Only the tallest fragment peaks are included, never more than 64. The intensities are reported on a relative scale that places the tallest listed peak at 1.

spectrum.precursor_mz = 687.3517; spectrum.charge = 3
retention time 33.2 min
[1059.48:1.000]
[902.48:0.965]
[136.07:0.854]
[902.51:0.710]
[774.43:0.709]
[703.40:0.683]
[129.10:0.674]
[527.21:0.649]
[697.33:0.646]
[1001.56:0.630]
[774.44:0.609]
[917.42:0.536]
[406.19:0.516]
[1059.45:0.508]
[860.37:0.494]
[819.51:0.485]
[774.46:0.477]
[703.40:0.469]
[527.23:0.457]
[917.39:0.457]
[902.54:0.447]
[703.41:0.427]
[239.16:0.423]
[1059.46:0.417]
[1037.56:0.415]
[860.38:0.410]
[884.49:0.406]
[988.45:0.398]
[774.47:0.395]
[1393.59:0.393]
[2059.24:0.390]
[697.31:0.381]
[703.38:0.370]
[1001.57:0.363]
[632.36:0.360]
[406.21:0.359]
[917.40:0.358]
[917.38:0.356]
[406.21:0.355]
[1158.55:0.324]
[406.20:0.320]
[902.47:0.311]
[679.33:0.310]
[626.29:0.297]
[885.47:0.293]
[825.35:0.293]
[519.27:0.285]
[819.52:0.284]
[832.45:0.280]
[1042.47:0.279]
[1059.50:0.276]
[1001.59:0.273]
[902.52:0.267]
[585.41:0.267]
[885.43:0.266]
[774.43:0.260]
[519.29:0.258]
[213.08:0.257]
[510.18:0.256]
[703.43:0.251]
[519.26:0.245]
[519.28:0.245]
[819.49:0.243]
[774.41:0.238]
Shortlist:
  NPDEAVAYGAAVQAAILSGDK, 98%
PTMs: none
Formula: C89H142N24O32
Theoretical neutral mass: 2059.0222 Da
Precursor error: +5.4 ppm
Matched intensity: 35%
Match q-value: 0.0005
Organism: Homo sapiens
Peaks accounted for:
| m/z | ion |
|---|---|
| 406.19 | y4 |
| 519.28 | y5 |
| 632.36 | y6 |
| 703.40 | y7 |
| 774.43 | y8 |
| 902.48 | y9 |
| 1001.57 | y10 |
| 527.21 | b5 |
| 626.29 | b6 |
| 697.31 | b7 |
| 860.38 | b8 |
| 917.40 | b9 |
| 988.45 | b10 |
| 1059.48 | b11 |
| 1158.55 | b12 |
| 884.49 | y9-H2O |
| 885.47 | y9-NH3 |
| 510.18 | b5-NH3 |
| 1042.47 | b11-NH3 |
| 136.07 | Imm-Y |

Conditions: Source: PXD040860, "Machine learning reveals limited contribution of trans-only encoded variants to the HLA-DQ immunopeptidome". The sample was prepared from Homo sapiens. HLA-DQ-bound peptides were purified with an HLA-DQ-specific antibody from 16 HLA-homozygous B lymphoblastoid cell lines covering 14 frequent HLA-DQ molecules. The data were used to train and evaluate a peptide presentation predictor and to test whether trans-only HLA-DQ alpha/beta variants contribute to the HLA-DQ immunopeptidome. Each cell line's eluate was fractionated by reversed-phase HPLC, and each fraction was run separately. Experimental condition: run type: fraction series; strain: IHW09090; material: HLA-homozygous B lymphoblastoid cells; medium: RPMI with 15% fetal bovine serum and sodium pyruvate; extract: HLA-DQ-bound peptides (SPVL3 antibody affinity eluate); fraction: RP-HPLC fraction 25. The peptides were analyzed without enzymatic digestion. Instrument: TripleTOF 5600.